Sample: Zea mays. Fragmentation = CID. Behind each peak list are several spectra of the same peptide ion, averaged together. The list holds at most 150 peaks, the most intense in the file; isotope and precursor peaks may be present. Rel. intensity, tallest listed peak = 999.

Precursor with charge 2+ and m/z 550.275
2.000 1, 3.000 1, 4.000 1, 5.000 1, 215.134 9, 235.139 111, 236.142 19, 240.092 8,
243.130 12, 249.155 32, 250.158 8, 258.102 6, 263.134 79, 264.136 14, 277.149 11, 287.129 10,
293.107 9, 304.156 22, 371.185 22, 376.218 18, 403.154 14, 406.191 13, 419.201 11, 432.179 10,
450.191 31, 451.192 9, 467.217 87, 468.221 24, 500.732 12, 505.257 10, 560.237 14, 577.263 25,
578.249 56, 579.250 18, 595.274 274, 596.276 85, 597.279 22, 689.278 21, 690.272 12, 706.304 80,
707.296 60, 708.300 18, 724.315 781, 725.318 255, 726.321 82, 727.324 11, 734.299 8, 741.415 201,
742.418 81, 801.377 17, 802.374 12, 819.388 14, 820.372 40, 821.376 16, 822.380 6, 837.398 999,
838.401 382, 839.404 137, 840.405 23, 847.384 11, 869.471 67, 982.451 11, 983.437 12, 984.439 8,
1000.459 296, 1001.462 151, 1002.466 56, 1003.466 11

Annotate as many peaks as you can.
304.156 (y2 +ER); 467.217 (y3 +Y); 595.274 (y4 +Q); 724.315 (y5 +E); 837.398 (y6 +I); 419.201 (y6^2+); 1000.459 (y7 +Y); 500.732 (y7^2+); 263.134 (b2 +VY); 376.218 (b3 +I); 505.257 (b4 +E); 287.129 (y2-17); 450.191 (y3-17); 577.263 (y4-18); 578.249 (y4-17); 706.304 (y5-18); 819.388 (y6-18); 820.372 (y6-17); 982.451 (y7-18); 983.437 (y7-17); 235.139 (a2); 215.134 (int. IE-28); 240.092 (int. EQ-18); 243.130 (int. IE); 249.155 (int. YI-28); 258.102 (int. EQ); 277.149 (int. YI); 293.107 (int. YE); 371.185 (int. IEQ); 406.191 (int. YIE); 236.142 (a2 isotope); 250.158 (int. YI-28 isotope); 264.136 (b2 isotope); 451.192 (y3-17 isotope); 468.221 (y3 isotope); 579.250 (y4-17 isotope); 596.276 (y4 isotope); 597.279 (y4 2nd isotope); 707.296 (y5-18 isotope); 708.300 (y5-18 2nd isotope); 725.318 (y5 isotope); 726.321 (y5 2nd isotope); 727.324 (y5 3rd isotope); 821.376 (y6-17 isotope); 822.380 (y6-17 2nd isotope); 838.401 (y6 isotope); 839.404 (y6 2nd isotope); 840.405 (y6 3rd isotope); 984.439 (y7-17 isotope); 1001.462 (y7 isotope); 1002.466 (y7 2nd isotope); 1003.466 (y7 3rd isotope)

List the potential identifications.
{"VYIEQYER": "confident"}